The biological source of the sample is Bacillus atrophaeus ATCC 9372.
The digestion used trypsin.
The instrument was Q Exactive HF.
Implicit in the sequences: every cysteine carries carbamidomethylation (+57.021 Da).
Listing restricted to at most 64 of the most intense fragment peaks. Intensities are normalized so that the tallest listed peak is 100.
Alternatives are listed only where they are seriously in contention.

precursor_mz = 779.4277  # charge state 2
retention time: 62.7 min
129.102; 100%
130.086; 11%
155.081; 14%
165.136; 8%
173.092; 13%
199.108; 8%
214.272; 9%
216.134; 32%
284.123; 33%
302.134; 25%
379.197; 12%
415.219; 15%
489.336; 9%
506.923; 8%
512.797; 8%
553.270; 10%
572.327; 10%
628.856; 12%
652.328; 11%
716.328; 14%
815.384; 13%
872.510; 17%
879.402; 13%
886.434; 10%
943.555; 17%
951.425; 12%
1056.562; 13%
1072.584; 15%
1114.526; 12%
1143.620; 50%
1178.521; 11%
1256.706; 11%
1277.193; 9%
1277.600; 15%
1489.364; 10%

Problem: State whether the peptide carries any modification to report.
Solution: No, none to report.

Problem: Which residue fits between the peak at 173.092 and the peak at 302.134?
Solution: A residue mass of 129.043, that of glutamate (E), matches the observed gap of 129.042.

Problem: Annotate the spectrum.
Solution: y7+ = 872.510, y8+ = 943.555, y9+ = 1072.584, y10+ = 1143.620, y10++ = 572.327, y11+ = 1256.706, y11++ = 628.856, b2+ = 173.092, b3+ = 302.134, b4+ = 415.219, b8+ = 815.384, b10+ = 1056.562, y1-H2O+ = 129.102, y1-NH3+ = 130.086, b2-H2O+ = 155.081, b3-H2O+ = 284.123

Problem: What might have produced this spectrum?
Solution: ATEIAEAEKLNQLK (confidence 0.99)

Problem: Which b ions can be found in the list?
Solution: b2, b3, b4, b8 and b10.

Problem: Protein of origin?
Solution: Flotillin-like protein (BATR1942_13320, A0ABM5M099), residues 241 to 254.

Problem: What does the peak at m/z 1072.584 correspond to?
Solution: The peak at m/z 1072.584 belongs to y9+, i.e. the last 9 residues (EAEKLNQLK), charge 1+.